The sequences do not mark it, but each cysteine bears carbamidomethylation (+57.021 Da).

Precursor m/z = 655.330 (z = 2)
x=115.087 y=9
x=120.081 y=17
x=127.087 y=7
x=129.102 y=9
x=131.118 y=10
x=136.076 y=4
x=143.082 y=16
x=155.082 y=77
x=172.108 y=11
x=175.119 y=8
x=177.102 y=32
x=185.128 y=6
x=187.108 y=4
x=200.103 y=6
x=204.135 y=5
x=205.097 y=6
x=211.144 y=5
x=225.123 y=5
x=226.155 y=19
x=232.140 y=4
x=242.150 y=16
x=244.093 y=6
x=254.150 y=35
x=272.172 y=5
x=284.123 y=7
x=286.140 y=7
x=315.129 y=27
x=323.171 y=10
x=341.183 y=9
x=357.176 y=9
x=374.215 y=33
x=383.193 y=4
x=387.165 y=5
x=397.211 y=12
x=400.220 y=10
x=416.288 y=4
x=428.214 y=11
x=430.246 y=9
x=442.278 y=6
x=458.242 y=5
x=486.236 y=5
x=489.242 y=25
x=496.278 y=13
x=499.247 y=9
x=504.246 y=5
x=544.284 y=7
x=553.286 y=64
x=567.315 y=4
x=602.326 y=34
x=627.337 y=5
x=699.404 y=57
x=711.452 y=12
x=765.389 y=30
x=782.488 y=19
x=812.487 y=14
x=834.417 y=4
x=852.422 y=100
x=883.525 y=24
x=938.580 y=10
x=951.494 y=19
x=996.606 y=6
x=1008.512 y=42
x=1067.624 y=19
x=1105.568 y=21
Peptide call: GFPGVSYLDAAGR (99%)
PTMs: none | Formula: C59H88N16O18 | Calculated monoisotopic mass: 1308.6463 Da | Cleavages seen: 10 of 12 | Species: Frankia alni | Measured neutral mass: 1308.645 Da | Order not fixed by the main ion series: G1-F2
Peak labels: 120.081 is immonium F, 127.087 is PG-CO internal, 136.076 is immonium Y, 155.082 is PG internal, 175.119 is y1, 177.102 is a2, 187.108 is VS internal, 205.097 is b2, 232.140 is y2, 254.150 is PGV internal, 341.183 is PGVS internal, 374.215 is y4, 430.246 is a5, 458.242 is b5, 489.242 is y5, 504.246 is PGVSY internal, 544.284 is y11-H2O 2+, 553.286 is y11 2+, 602.326 is y6, 765.389 is y7, 834.417 is y8-H2O, 852.422 is y8, 951.494 is y9, 1008.512 is y10, 1105.568 is y11
Further peaks fit a co-eluting peptide: AAGDIAIPADLVGK, 2+, precursor 655.87. Ions: 143.082 is b2, 200.103 is b3, 204.135 is y2, 315.129 is b4, 416.288 is y4, 428.214 is b5, 699.404 is y7, 812.487 is y8, 883.525 is y9, 996.606 is y10

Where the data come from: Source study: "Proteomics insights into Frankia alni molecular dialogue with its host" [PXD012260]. This one is from Frankia alni ACN14a. enzyme=trypsin. Data were collected on Q Exactive.